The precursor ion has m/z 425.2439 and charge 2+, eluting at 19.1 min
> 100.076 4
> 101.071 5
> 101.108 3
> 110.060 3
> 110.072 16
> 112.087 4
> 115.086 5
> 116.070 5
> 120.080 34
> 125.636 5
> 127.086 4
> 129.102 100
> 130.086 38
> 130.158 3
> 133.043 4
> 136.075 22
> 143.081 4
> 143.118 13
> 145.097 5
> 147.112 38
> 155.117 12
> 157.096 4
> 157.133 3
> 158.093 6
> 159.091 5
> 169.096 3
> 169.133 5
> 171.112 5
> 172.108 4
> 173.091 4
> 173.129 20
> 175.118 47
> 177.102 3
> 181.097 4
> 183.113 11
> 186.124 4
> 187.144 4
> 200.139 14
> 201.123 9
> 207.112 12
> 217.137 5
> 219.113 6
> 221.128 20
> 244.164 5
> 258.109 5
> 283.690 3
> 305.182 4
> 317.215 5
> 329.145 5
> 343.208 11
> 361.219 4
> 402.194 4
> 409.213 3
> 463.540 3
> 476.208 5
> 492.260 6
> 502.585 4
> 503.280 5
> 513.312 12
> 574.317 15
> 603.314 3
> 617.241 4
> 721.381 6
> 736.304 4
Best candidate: KFAADAVK - medium
Measured neutral mass: 848.473 Da
Annotation:
147.112 → y1
317.215 → y3
503.280 → y5
574.317 → y6
721.381 → y7
129.102 → y1-18
130.086 → y1-17
101.108 → a1
258.109 → int. AAD
329.145 → int. AADA
120.080 → immonium F

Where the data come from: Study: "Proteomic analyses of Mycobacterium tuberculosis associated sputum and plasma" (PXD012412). Species in the dataset: Mycobacterium tuberculosis and Homo sapiens. Experimental condition: extract: FASP tryptic digest. Proteins were cut into peptides with trypsin. The peptide ions were fragmented by HCD; the mass spectrometer was Q Exactive.